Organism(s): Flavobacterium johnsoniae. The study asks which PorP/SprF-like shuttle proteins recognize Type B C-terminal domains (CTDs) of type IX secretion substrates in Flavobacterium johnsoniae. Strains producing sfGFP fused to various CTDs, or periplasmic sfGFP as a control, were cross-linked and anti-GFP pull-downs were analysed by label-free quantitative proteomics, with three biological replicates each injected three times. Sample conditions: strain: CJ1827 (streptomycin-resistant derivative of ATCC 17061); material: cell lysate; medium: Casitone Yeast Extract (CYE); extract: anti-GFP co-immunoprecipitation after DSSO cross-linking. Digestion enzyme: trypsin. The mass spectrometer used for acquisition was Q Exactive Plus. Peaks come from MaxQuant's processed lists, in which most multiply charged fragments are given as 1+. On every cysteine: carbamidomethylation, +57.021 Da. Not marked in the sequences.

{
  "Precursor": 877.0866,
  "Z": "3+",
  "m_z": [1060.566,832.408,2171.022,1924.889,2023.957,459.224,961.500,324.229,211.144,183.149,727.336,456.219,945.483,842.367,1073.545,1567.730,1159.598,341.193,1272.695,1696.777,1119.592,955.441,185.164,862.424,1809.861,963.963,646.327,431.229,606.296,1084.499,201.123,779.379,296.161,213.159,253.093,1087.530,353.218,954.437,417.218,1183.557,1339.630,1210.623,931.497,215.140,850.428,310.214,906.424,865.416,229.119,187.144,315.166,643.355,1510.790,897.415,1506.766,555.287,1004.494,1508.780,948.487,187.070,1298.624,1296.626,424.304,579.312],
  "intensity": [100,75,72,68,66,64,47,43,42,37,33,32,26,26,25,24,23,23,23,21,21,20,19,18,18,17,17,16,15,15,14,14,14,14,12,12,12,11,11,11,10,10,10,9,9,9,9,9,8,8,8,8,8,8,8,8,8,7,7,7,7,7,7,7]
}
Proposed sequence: [Gln->pyro-Glu]-QALYFVDIENNEHQIWTQGQGR
Match confidence: 99%
Modifications: cyclisation to pyroglutamate on the N-terminus
Chemical formula: C117H169N33O37
Calculated monoisotopic mass: 2628.2357 Da
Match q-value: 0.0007
From protein: Aminopeptidase N (SAMN05444388_11055, A0A1M5SNZ2)
Measured neutral mass: 2628.238 Da
Residues whose order the peaks leave open: Q1-L3, T17-Q18, G19-R22
Fragment ions: internal DI-CO (201.12), internal DI (229.12), b3 (296.16), y4 (417.22), a4 (431.23), b4 (459.22), b5 (606.30), y6 (646.33), y7 (832.41), y8 (945.48), y16-NH3^2 (954.44), y9 (1073.55), y10 (1210.62), y11 (1339.63), y13 (1567.73), y14 (1696.78), y15 (1809.86), y16 (1924.89), y17 (2023.96), y18 (2171.02)